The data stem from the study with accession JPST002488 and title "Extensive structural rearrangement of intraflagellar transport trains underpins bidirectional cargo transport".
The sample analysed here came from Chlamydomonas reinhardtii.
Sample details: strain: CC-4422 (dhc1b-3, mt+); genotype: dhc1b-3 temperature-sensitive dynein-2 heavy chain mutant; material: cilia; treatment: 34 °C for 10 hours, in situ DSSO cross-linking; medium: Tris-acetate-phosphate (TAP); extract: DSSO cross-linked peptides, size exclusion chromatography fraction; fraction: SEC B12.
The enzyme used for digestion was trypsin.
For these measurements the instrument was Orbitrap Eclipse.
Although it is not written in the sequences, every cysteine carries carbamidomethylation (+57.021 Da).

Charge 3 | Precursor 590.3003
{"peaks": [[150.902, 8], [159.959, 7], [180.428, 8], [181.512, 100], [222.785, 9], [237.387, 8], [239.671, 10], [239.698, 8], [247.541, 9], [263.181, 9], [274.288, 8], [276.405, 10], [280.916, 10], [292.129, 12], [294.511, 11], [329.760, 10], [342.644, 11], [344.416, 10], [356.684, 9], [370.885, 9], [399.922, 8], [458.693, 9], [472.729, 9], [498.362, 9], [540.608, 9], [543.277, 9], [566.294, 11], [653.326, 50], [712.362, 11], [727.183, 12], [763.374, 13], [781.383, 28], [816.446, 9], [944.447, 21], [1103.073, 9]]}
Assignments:
m/z 566.29: y4
m/z 653.33: y5
m/z 781.38: y6
m/z 944.45: y7
m/z 472.73: y7++
m/z 712.36: b7
m/z 763.37: y6-H2O
Top hit: LQGELNGLYQSYLDR (prob. 90%)
Theoretical neutral mass: 1767.8792 Da
Mass error: -0.1 ppm
Matched intensity: 29%
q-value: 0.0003
Neutral mass: 1767.879 Da